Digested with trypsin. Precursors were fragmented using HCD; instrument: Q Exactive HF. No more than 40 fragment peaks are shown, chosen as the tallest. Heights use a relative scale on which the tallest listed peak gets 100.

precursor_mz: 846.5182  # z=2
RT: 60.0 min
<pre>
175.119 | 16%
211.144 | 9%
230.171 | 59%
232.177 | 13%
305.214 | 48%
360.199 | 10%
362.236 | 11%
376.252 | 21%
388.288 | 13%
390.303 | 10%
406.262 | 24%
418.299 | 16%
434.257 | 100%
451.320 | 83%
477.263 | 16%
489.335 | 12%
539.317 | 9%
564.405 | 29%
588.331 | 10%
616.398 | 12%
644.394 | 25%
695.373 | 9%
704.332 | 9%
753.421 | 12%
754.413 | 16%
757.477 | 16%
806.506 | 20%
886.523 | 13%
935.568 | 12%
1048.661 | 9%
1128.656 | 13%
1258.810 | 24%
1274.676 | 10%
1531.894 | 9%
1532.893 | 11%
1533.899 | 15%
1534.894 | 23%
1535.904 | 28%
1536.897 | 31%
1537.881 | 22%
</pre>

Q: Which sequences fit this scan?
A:
1) (tmtpro)-EPLLENQIK(tmtpro), 0.90

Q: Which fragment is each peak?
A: 451.32 is y1 +K(tmtpro), 564.41 is y2 +I, 806.51 is y4 +NQ, 434.26 is b1 +(tmtpro)-E, 644.39 is b3 +PL, 757.48 is b4 +L, 886.52 is b5 +E, 406.26 is a1, 616.40 is a3, 695.37 is PLLENQ internal, 305.21 is intact tag

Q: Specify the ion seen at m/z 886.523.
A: The signal at m/z 886.523 is annotated b5: the first 5 residues (EPLLE), charge 1+.